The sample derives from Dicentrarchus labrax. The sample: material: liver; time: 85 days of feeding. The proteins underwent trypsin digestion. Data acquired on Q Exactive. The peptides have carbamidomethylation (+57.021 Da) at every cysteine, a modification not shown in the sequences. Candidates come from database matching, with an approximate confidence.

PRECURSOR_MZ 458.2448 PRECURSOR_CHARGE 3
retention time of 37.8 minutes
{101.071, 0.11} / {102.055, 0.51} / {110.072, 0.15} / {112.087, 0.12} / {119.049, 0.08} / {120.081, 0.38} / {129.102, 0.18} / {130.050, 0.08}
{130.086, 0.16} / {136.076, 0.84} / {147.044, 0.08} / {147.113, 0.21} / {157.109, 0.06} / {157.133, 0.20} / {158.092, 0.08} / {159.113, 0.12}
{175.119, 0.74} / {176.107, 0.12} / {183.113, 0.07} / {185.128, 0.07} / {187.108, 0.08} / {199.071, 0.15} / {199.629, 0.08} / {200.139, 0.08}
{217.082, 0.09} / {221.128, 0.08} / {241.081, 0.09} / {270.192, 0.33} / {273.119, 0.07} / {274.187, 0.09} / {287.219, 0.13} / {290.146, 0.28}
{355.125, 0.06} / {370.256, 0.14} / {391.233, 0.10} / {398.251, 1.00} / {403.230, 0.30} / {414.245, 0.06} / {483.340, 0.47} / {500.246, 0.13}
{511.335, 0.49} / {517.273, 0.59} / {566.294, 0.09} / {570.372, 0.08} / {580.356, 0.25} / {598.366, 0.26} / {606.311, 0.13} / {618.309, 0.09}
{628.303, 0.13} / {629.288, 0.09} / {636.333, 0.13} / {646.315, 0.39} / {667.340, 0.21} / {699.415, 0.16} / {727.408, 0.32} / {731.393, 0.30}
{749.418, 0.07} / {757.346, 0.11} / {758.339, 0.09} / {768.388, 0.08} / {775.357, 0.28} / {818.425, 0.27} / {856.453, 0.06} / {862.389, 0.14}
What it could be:
1. RLQLSEENLDR (very high, 99%)
Mods: none; Theoretical neutral mass: 1371.7106 Da; Matched intensity: 62%; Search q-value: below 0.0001; Protein's organism: Dicentrarchus labrax; Order not fixed by the main ion series: R1-L2
Peaks accounted for: y1 +R 175.119, y2 +D 290.146, y3 +L 403.230, y4 +N 517.273, y5 +E 646.315, y6 +E 775.357, y7 +S 862.389, b2 +RL 270.192, b3 +Q 398.251, b3++ 199.629, b4 +L 511.335, b5 +S 598.366, b6 +E 727.408, b7 +E 856.453, y1-H2O 157.109, y1-NH3 158.092, y2-NH3 273.119, y4-NH3 500.246, y5-H2O 628.303, y5-NH3 629.288, y6-H2O 757.346, b5-H2O 580.356, a3 370.256, a4 483.340, a5 570.372, a6 699.415, internal SE-H2O 199.071, internal SE 217.082, Imm-Q 101.071, Imm-E 102.055, Imm-R-NH3 112.087